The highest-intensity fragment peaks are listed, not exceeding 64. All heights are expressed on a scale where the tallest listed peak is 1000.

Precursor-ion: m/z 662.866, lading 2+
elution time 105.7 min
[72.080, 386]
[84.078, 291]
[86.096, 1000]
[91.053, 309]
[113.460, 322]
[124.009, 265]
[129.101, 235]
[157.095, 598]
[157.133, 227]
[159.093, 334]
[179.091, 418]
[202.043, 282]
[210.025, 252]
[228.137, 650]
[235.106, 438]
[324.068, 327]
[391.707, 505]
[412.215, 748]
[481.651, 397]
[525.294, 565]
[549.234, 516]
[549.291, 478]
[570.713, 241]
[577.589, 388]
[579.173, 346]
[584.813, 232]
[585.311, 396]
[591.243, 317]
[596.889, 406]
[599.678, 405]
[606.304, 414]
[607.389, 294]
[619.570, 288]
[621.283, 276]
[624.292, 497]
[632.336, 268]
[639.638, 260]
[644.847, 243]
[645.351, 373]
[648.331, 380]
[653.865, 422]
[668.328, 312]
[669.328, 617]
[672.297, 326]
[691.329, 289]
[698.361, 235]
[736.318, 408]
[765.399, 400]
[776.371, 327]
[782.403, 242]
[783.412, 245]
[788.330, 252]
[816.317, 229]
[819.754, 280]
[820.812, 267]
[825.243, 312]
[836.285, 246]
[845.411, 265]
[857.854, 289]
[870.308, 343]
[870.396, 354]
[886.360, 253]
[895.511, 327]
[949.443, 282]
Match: [+43.0058]-IATTLLHELDR (0.85); none of these (0.15)
Modified residues: carbamylation on the N-terminus
Chemical formula: C57H97N17O19
Calculated mass: 1323.7147 Da
Matched intensity: 31%
Backbone bonds with an ion: 5 of 10
From protein: acetyl-CoA C-acyltransferase (aca1, I3RB67)
Organism: Haloferax mediterranei
Observed mass: 1323.717 Da
Order not fixed by the main ion series: H7-R11
Fragment ions: 86.096 imm L/I, 129.101 a1, 157.095 b1, 228.137 b2, 391.707 y6++, 412.215 b4-H2O, 525.294 b5-H2O, 549.291 y9++, 584.813 y10++, 653.865 p-H2O++, 669.328 y5, 765.399 y6-NH3, 782.403 y6, 783.412 y6 isotope, 895.511 y7

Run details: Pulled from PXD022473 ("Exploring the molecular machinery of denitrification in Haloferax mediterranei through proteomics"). In terms of species, the sample is from Haloferax mediterranei ATCC 33500. Experimental condition: strain: R-4 (ATCC 33500); material: membrane fraction (detergent micelles); genotype: wild type; treatment: anaerobic with 50 mM nitrate (denitrifying); time: 6 days anaerobic incubation; medium: 20% salt water with 0.5% yeast extract; extract: Triton X-100 solubilised membrane proteins; method: reversed-phase peptide LC, positive ESI QTOF, Auto MS/MS. Enzyme: trypsin. Fragmentation technique: CID.